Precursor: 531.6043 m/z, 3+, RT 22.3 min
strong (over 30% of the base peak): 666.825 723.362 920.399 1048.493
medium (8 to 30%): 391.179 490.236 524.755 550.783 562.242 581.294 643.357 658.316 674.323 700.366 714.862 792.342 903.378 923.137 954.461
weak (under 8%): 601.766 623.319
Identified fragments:
  524.755 y8++
  562.242 y4+
  581.294 y9++
  658.316 y11-NH3++
  666.825 y11++
  714.862 y12-NH3++
  723.362 y12++
  792.342 y6+
  903.378 y7-NH3+
  920.399 y7+
  1048.493 y8+
Peptide: FLGNLKQETEEER
P(correct): 99%
Formula: C68H109N19O25 | Monoisotopic mass: 1591.7842 Da | Mass error: +4.3 ppm | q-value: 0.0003 | Stretches of unproven order: G3-N4, E8-T9, E10-R13

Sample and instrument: Organism of origin: Arabidopsis thaliana. Strep-Tactin XT affinity purification, SDS-PAGE, 6 gel slices per lane, in-gel trypsin digestion, nanoLC C18 100 min gradient, Q Exactive data-dependent MS/MS. Sample details: material: rosette leaf, StrepTactin affinity eluate. Proteins were digested with trypsin. The mass spectrometer used for acquisition was Q Exactive.